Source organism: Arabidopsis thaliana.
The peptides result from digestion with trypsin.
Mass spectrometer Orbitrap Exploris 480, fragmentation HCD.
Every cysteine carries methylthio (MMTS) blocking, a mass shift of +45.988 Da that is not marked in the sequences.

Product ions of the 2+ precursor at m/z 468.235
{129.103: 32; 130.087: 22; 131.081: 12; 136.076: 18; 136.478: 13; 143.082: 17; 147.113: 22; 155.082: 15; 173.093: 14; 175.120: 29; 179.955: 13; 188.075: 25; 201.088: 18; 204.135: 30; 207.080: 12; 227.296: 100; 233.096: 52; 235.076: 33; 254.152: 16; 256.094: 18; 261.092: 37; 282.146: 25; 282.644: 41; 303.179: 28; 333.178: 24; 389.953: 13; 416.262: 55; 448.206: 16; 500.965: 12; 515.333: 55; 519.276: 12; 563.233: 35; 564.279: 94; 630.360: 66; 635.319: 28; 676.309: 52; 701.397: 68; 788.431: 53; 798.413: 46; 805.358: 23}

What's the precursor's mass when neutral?
A neutral mass of 934.455 Da follows from (m/z − 1.00728) × 2.

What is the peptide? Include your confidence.
M(ox)SADVLQR (prob. 99%)

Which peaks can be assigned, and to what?
y1 +R at 175.12, y2 +Q at 303.18, y3 +L at 416.26, y4 +V at 515.33, y5 +D at 630.36, y6 +A at 701.40, y7 +S at 788.43, b2 +M(ox)S at 235.08, a2 at 207.08

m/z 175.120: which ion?
The annotation at m/z 175.120 is y1, which stands for the last residue (R), charge 1+.

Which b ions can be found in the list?
b2.